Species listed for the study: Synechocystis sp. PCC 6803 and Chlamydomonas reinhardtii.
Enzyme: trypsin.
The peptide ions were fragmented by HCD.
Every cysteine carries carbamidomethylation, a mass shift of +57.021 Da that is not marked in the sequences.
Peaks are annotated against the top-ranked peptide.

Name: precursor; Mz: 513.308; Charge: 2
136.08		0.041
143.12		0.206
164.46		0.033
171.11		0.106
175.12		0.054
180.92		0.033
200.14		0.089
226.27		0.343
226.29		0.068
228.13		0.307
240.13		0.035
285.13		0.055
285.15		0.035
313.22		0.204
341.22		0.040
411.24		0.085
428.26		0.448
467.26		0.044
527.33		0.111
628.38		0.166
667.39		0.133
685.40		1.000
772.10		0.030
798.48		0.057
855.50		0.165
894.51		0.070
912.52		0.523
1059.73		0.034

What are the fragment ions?
175.12: y1 +R; 628.38: y6; 685.40: y7 +G; 798.48: y8 +L; 912.52: y9 +N; 228.13: b2 +LN; 341.22: b3 +L; 667.39: y7-H2O; 894.51: y9-H2O; 200.14: a2; 313.22: a3; 143.12: int. LG-CO; 171.11: int. LG; 285.15: int. NLG

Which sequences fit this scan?
LNLGAATPLR
Estimated confidence: 99%